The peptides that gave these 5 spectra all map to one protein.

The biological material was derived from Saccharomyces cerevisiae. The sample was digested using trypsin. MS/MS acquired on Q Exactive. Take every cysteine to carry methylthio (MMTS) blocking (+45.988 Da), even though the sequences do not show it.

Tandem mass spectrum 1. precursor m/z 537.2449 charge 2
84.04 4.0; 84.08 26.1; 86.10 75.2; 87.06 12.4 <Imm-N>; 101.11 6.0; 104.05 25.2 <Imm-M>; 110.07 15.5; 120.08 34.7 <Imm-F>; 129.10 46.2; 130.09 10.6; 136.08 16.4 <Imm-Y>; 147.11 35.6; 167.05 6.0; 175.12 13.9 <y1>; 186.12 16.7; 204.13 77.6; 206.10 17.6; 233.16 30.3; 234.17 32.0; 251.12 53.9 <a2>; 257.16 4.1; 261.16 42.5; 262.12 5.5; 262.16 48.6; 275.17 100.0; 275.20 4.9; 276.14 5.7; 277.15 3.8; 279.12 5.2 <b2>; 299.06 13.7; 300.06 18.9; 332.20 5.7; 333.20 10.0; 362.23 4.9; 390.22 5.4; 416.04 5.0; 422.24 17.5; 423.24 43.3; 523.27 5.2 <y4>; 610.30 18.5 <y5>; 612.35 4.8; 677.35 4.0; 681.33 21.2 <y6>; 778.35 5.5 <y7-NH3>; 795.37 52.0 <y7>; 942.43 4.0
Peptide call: MFNASNYAR [secure, 99%]

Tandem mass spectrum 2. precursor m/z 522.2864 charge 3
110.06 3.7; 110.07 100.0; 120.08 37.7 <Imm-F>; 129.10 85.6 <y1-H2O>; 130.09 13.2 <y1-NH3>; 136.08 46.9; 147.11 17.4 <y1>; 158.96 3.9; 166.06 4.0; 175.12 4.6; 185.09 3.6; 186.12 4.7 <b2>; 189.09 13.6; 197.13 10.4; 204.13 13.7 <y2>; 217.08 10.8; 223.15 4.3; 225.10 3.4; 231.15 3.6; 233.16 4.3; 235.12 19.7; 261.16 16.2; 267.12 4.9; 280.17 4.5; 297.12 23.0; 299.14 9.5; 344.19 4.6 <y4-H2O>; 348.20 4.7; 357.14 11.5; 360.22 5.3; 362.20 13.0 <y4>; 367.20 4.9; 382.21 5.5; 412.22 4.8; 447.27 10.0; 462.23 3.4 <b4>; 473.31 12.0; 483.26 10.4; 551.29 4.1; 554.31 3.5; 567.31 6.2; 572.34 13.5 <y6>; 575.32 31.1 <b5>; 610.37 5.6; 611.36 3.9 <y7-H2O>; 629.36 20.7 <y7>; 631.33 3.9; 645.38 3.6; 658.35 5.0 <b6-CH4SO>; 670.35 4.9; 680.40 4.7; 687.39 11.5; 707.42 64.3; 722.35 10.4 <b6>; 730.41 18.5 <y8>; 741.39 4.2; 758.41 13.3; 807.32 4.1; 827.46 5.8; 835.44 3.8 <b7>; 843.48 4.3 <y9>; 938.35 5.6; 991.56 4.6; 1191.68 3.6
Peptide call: KGEFIM[Oxidation]ITGPIGTGK [secure, 98%]
Likely interfering peptide: KFPSLNAVPHLVNK [z=3] - y2 261.16, y3 360.22, y4 473.31, y5 610.37, y6 707.42, b7 758.41, y9 991.56, y11 1191.68

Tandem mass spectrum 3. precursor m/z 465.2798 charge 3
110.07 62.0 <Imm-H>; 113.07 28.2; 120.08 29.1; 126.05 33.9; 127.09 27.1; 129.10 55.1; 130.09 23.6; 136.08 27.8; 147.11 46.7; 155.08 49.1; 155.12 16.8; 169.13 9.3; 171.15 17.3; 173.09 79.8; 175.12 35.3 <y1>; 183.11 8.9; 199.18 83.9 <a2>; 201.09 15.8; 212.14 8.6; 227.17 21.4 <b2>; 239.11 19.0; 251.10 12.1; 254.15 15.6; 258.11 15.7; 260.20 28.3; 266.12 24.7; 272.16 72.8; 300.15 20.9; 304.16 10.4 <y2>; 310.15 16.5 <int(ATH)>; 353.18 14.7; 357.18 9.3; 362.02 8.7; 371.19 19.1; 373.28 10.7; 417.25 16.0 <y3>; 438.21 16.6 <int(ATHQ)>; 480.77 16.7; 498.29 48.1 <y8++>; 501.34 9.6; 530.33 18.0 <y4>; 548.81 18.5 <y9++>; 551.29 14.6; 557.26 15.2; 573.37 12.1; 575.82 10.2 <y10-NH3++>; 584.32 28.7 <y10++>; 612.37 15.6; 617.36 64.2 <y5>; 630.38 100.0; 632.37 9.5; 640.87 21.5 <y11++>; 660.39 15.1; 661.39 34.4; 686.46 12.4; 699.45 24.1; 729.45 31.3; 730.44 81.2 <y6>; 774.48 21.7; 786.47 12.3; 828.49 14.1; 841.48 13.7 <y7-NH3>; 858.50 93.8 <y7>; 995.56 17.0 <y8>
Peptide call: ILATHQLSLIER [probable, 90%]

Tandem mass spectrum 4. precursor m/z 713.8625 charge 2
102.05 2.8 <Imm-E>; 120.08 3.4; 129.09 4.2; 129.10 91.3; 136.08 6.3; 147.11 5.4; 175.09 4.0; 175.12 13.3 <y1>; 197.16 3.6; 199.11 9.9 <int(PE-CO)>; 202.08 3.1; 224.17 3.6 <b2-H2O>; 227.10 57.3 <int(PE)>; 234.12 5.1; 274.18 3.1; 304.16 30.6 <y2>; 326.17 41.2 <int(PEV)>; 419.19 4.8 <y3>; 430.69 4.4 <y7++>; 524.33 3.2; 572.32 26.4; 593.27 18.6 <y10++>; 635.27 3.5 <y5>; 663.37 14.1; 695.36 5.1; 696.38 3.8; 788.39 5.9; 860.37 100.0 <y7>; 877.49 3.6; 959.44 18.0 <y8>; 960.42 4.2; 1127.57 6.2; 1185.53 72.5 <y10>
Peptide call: KIPEVPQTDDER [secure, 99%]

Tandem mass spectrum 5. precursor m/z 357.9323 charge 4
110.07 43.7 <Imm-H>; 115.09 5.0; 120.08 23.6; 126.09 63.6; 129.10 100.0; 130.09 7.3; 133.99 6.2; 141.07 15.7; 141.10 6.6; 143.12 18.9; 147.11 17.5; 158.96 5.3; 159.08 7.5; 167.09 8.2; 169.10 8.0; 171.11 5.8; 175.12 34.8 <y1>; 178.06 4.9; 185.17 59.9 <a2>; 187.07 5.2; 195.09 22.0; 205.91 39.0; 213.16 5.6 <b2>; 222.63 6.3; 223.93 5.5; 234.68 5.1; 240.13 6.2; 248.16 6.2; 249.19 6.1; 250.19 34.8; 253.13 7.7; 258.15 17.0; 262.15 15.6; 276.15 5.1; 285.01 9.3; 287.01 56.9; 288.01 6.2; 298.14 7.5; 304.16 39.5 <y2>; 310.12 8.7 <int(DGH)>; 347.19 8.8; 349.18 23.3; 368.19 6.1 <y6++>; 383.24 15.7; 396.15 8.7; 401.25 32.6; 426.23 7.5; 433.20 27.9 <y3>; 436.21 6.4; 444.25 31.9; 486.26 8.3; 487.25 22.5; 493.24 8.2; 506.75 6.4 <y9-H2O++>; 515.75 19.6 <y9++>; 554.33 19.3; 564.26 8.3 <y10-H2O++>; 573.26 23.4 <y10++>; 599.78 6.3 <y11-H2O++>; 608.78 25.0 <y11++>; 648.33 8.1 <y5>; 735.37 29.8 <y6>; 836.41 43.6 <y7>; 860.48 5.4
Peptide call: IVADGHTSSKEER [secure, 99%]

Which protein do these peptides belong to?
Oligomycin resistance ATP-dependent permease YOR1 (YOR1, P53049).

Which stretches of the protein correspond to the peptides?
KIPEVPQTDDER (94-105), MFNASNYAR (293-301), KGEFIMITGPIGTGK (613-627), ILATHQLSLIER (763-774), IVADGHTSSKEER (859-871).

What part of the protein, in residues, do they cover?
Together they cover 61 out of 1477 residues (4%).